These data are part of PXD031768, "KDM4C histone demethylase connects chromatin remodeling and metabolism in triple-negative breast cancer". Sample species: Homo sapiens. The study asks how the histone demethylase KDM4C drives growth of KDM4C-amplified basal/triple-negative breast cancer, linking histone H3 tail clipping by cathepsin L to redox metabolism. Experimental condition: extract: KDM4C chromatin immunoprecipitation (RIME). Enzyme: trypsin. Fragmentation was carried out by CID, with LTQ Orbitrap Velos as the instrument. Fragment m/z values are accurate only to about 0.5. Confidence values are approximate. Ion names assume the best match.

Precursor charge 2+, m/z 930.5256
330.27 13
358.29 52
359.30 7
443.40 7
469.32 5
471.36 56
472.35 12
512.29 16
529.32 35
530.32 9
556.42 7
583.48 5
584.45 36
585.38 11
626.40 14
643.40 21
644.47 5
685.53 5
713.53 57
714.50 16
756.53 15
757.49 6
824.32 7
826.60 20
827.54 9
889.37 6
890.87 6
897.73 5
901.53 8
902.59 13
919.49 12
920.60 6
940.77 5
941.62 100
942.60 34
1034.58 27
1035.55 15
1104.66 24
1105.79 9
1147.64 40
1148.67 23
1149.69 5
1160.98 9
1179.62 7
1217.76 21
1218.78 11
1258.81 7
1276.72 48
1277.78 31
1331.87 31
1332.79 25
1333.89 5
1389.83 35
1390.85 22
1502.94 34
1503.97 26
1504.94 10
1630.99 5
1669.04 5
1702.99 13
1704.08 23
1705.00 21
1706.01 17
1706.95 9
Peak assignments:
529.32  y5
643.40  y6
756.53  y7
919.49  y8
1034.58  y9
1147.64  y10
1276.72  y11
1389.83  y12
1502.94  y13
358.29  b1
471.36  b2
584.45  b3
713.53  b4
826.60  b5
941.62  b6
1104.66  b7
1217.76  b8
1331.87  b9
512.29  y5-NH3
626.40  y6-NH3
901.53  y8-H2O
902.59  y8-NH3
1258.81  y11-H2O
1669.04  b13-NH3
330.27  a1
443.40  a2
556.42  a3
685.53  a4
359.30  b1 isotope
472.35  b2 isotope
530.32  y5 isotope
585.38  b3 isotope
644.47  y6 isotope
714.50  b4 isotope
757.49  y7 isotope
827.54  b5 isotope
920.60  y8 isotope
942.60  b6 isotope
1035.55  y9 isotope
1105.79  b7 isotope
1148.67  y10 isotope
1218.78  b8 isotope
1277.78  y11 isotope
1332.79  b9 isotope
1390.85  y12 isotope
1503.97  y13 isotope
Proposed peptide: [TMT6plex]-QLIELDYLNPGSIR (prob. 0.99)
Cleavages seen: 9 of 13 | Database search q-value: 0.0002 | Protein match: Probable ATP-dependent RNA helicase DDX20 (DDX20, Q9UHI6) | Residues the ladder does not order: P10-R14